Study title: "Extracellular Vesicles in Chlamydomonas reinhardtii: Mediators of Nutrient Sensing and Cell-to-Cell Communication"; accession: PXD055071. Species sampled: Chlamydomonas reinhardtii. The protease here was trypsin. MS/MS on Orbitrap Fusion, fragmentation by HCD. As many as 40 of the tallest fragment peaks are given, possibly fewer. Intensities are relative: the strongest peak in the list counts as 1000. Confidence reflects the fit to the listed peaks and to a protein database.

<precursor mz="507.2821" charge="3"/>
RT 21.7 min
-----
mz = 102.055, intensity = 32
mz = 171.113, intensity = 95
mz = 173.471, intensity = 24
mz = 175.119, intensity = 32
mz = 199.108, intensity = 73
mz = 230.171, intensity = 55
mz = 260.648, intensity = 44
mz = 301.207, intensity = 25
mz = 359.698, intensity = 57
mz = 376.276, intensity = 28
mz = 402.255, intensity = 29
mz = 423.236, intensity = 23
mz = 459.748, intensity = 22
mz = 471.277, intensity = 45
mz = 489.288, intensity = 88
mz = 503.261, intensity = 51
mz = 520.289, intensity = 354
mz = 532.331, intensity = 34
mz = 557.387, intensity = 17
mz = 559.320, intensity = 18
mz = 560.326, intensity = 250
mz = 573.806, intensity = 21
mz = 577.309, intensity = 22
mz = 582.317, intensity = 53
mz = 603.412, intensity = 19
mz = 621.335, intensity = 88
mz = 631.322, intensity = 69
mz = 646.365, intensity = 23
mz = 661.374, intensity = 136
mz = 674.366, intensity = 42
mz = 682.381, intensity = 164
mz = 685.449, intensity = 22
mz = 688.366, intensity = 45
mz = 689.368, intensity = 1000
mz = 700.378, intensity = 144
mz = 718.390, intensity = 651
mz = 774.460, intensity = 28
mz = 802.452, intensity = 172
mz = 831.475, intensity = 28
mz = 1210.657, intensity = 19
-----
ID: [+229.1629]-ATSAELPTPTFR
Match confidence: 99%
Competing matches: none in contention
Elemental formula: C65[13C]4H111N16[15N]O21
Calculated monoisotopic mass: 1518.8245 Da
Mass error: -0.0 ppm
Intensity explained: 85%
Neutral mass: 1518.824 Da
Peptide ends: one end was not made by the enzyme
Order not fixed by the main ion series: T10-F11
Fragment annotation: immonium E = 102.055, internal PT-28 = 171.113, y1 = 175.119, internal PT = 199.108, cleaved tag = 230.171, y4^2 = 260.648, b1 = 301.207, y6^2 = 359.698, b2 = 402.255, y3 = 423.236, b3-18 = 471.277, b3 = 489.288, y4-17 = 503.261, y4 = 520.289, a4 = 532.331, b4 = 560.326, y5 = 621.335, a5 = 661.374, b5 = 689.368, y6-18 = 700.378, y6 = 718.390, a6 = 774.460, b6 = 802.452, y7 = 831.475